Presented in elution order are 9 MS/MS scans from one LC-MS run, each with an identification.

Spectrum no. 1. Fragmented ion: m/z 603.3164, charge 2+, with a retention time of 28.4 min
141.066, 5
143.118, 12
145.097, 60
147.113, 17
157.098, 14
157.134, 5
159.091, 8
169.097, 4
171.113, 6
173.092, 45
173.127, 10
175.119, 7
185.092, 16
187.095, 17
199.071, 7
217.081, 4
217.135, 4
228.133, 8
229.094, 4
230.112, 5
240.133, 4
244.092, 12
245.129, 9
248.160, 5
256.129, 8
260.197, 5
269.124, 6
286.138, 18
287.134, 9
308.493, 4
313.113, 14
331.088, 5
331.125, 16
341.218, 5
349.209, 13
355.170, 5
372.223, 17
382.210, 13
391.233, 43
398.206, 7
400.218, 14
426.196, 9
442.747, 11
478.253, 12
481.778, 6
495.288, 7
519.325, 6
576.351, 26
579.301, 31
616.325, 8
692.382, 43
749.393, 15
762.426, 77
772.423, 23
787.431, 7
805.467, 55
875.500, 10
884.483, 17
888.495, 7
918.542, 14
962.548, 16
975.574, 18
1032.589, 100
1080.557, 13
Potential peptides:
  GGESIWGKPFK (almost certain, 99%)
Precursor error: -4.8 ppm; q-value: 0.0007; Neutral mass: 1204.618 Da
Ion assignments:
147.11,y1
159.09,imm W
244.09,b3
313.11,b4-H2O
331.13,b4
391.23,y3
426.20,b5-H2O
481.78,y8²⁺
519.33,y4
576.35,y5
762.43,y6
875.50,y7
962.55,y8
Further peaks fit a co-eluting peptide: TAGGLLLTETTK (2+), giving b2 173.09, b3 230.11, y2 248.16, b4 287.13, y3 349.21, b5 400.22, y4 478.25, y5 579.30, y6 692.38, y7 805.47, y9 975.57, y10 1032.59

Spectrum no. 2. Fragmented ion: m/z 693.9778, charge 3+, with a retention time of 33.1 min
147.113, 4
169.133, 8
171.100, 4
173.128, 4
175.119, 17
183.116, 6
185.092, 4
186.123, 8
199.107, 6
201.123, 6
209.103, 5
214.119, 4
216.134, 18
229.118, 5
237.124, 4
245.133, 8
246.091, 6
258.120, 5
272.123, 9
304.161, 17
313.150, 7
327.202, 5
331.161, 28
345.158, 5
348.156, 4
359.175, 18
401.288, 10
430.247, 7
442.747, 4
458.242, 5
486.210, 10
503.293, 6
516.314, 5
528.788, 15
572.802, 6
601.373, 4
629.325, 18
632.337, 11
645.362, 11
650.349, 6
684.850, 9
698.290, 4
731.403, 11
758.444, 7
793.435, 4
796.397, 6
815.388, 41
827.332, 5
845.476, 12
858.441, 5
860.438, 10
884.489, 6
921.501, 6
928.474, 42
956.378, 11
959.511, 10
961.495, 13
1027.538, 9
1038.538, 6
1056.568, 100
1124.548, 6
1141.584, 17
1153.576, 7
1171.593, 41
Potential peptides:
  HAYNPDEEYTEVESQLR (almost certain, 99%)
Precursor error: -3.1 ppm; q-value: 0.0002; Neutral mass: 2078.912 Da
Ion assignments:
175.12,y1
209.10,b2
486.21,b4
503.29,y4
632.34,y5
698.29,b6
731.40,y6
827.33,b7
956.38,b8
961.50,y8
1124.55,y9
Further peaks fit a co-eluting peptide: IMNVLGEPIDER (2+), giving b2 245.13, y2 304.16, b3 359.18, b4 458.24, y5 629.33, y7 815.39, y8 928.47, y9 1027.54, y10 1141.58

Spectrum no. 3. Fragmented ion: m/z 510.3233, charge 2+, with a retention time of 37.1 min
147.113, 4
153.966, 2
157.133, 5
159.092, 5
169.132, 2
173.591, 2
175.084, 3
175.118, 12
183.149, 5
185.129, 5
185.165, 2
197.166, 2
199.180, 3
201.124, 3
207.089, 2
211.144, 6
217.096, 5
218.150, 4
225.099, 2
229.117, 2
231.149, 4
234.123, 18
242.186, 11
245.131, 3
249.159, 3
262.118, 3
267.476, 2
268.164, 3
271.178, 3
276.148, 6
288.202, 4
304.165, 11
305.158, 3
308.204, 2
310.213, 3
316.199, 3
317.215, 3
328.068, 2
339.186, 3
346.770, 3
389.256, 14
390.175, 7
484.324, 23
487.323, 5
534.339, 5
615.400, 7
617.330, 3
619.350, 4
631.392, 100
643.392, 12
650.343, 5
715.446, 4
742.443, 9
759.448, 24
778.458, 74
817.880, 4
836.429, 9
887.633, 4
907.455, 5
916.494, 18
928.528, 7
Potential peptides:
  IKFPLVFR (highly likely, 90%)
Precursor error: -0.7 ppm; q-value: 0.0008; Neutral mass: 1018.632 Da
Ion assignments:
175.12,y1
183.15,PL-CO internal
211.14,PL internal
242.19,b2
305.16,y2-NH3
310.21,PLV internal
316.20,y5²⁺
389.26,b3
534.34,y4
631.39,y5
778.46,y6

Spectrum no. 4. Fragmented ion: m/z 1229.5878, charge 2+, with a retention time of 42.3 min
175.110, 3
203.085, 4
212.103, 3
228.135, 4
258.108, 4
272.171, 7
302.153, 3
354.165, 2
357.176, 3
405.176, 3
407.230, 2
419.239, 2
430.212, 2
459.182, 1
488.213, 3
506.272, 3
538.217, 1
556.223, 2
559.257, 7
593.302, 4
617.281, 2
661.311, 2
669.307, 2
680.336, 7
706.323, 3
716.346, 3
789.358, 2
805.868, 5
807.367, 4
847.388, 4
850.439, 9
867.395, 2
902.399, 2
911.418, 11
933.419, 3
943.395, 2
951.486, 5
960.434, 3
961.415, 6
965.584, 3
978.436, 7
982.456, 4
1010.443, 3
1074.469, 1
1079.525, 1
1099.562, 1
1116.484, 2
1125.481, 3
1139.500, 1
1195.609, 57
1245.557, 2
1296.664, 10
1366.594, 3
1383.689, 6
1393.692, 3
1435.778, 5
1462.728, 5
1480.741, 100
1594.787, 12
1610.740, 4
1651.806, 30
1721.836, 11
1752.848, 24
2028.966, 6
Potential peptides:
  AMVQEFTGNPSTPFTGLSSSFPR (almost certain, 99%)
Precursor error: -1.0 ppm; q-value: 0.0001; Neutral mass: 2457.161 Da
Ion assignments:
203.09,b2
212.10,NP internal
228.14,VQ internal
258.11,QE internal
272.17,y2
302.15,b3
357.18,VQE internal
405.18,QEF internal
419.24,y3
430.21,b4
506.27,y4
559.26,b5
593.30,y5
680.34,y6
706.32,b6
789.36,b7-H2O
807.37,b7
850.44,y8
951.49,y9
961.42,b9-NH3
978.44,b9
1195.61,y11
1245.56,b12-H2O
1296.66,y12
1383.69,y13
1462.73,y14-H2O
1480.74,y14
1594.79,y15
1651.81,y16
1752.85,y17
2028.97,y19

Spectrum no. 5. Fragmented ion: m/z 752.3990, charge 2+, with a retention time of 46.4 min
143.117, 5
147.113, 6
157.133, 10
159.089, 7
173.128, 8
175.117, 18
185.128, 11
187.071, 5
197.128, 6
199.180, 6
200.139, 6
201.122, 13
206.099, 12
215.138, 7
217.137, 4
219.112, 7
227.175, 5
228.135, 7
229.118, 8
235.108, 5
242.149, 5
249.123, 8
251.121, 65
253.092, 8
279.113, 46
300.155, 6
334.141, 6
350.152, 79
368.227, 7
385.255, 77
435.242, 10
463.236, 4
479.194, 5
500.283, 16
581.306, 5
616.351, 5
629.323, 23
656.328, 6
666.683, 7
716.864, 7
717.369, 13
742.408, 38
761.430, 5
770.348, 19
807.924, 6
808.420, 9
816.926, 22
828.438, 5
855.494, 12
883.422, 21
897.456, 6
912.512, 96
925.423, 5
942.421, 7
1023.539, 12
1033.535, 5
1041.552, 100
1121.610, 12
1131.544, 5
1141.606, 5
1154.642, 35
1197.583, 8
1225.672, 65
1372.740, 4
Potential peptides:
  MFAIEGLLEDPLR (almost certain, 99%)
Precursor error: +2.1 ppm; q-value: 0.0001; Neutral mass: 1502.783 Da
Ion assignments:
157.13,AI-CO internal
175.12,y1
185.13,AI internal
187.07,EG internal
199.18,LL-CO internal
219.11,FA internal
227.18,LL internal
251.12,a2
279.11,b2
300.16,IEG internal
350.15,b3
368.23,y3-NH3
385.26,y3
435.24,a4
463.24,b4
500.28,y4
629.32,y5
742.41,y6
855.49,y7
912.51,y8
1023.54,y9-H2O
1041.55,y9
1154.64,y10
1225.67,y11
1372.74,y12

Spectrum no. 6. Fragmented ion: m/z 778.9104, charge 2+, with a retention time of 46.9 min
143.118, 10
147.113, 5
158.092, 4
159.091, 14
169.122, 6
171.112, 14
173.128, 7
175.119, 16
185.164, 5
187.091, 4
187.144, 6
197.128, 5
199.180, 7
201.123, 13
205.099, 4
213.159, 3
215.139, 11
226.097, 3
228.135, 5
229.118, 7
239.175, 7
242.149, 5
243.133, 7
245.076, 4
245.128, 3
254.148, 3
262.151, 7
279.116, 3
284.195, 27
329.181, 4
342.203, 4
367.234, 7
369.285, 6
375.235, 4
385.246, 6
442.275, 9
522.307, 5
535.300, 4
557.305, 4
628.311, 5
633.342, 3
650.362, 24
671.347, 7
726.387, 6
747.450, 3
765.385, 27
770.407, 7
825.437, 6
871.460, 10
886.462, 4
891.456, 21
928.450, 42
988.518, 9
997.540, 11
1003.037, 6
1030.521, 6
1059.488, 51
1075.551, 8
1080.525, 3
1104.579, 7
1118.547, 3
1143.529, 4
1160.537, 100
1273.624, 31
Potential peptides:
  LGLLTMYDQFLSR (almost certain, 99%)
Precursor error: -0.4 ppm; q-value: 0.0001; Neutral mass: 1555.806 Da
Ion assignments:
143.12,a2
158.09,y1-NH3
171.11,b2
173.13,LS-CO internal
175.12,y1
187.14,LT-CO internal
197.13,LT-H2O internal
201.12,LS internal
215.14,LT internal
262.15,y2
284.20,b3
375.24,y3
385.25,GLLT internal
522.31,y4
628.31,y10-H2O²⁺
650.36,y5
765.39,y6
928.45,y7
1059.49,y8
1160.54,y9
1273.62,y10

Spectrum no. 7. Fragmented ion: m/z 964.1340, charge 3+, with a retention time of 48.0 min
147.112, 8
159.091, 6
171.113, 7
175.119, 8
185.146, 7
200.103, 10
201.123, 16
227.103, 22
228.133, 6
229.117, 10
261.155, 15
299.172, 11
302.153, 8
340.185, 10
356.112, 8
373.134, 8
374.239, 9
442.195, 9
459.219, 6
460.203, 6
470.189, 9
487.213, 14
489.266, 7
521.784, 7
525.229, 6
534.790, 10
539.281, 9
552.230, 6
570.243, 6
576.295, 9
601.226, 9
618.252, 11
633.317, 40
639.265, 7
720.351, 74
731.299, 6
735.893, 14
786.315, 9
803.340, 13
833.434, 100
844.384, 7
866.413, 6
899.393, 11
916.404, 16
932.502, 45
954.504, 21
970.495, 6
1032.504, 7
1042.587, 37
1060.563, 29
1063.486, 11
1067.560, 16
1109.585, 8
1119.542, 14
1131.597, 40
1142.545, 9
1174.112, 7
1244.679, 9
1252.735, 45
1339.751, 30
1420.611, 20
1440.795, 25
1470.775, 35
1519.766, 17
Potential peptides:
  GDSNLMGQLFQNDPELAQVISGSDLNK (almost certain, 99%)
Precursor error: -0.4 ppm; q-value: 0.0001; Neutral mass: 2889.380 Da
Ion assignments:
147.11,y1
200.10,AQ internal
201.12,IS internal
227.10,PE internal
228.13,NL internal
229.12,DL internal
261.16,y2
299.17,GQL internal
302.15,LMG internal
340.19,PEL internal
374.24,y3
459.22,a5
470.19,b5-NH3
487.21,b5
489.27,y4
539.28,PELAQ internal
576.30,y5
601.23,b6-NH3
618.25,b6
633.32,y6
720.35,y7
735.89,y14²⁺
803.34,b8
833.43,y8
899.39,b9-NH3
932.50,y9
1060.56,y10
1063.49,b10
1131.60,y11
1244.68,y12
1420.61,b13
1470.78,y14

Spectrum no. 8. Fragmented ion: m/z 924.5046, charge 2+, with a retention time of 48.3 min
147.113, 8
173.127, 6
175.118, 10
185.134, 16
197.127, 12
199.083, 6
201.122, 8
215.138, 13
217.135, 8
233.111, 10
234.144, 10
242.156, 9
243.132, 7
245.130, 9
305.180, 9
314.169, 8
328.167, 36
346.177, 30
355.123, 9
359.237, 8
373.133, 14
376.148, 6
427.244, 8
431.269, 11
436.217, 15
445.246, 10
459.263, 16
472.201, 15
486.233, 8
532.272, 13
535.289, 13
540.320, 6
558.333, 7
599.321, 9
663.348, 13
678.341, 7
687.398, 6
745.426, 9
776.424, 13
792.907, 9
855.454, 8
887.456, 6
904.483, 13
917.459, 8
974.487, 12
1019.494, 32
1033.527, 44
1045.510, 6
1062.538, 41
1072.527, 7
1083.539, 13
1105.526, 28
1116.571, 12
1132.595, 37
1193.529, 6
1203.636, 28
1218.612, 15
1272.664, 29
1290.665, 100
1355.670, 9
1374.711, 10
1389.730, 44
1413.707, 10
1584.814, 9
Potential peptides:
  LTMLVSAVEQLQVMASK (almost certain, 99%)
Precursor error: +2.7 ppm; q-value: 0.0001; Neutral mass: 1846.995 Da
Ion assignments:
147.11,y1
197.13,b2-H2O
215.14,b2
217.14,ML-CO internal
234.14,y2
245.13,ML internal
305.18,y3
328.17,b3-H2O
346.18,b3
431.27,a4
436.22,y4
445.25,TMLV internal
459.26,b4
535.29,y5
540.32,b5-H2O
558.33,b5
663.35,y6
776.42,y7
887.46,y8-NH3
904.48,y8
1033.53,y9
1132.60,y10
1203.64,y11
1272.66,y12-H2O
1290.67,y12
1389.73,y13

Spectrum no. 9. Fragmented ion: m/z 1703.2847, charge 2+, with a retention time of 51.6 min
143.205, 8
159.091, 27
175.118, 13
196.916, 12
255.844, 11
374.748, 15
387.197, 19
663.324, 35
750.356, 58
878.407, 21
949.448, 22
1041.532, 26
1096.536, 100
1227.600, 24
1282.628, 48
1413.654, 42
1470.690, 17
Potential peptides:
  SLWIGDLQQWMDENYIMSVFAQSGEATSAK (highly likely, 90%)
Precursor error: -4.3 ppm; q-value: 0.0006; Neutral mass: 3404.555 Da
Ion assignments:
159.09,imm W
387.20,b3
663.32,y7
750.36,y8
878.41,y9
949.45,y10
1041.53,b9
1096.54,y11
1227.60,b10
1282.63,y13
1413.65,y14

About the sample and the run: The sample was prepared from Arabidopsis thaliana. The study asks how the disordered TPLATE complex subunits AtEH1 and AtEH2 drive biomolecular condensation during clathrin-mediated endocytosis in plants. Proximity labelling with AtEH1 fused to TurboID in Arabidopsis cell suspension cultures identified proximal proteins, compared against a large set of TurboID experiments with unrelated baits. Sample conditions: strain: PSB-D; material: cell suspension culture. Proteins were cut into peptides with trypsin. Note that the instrument was Q Exactive.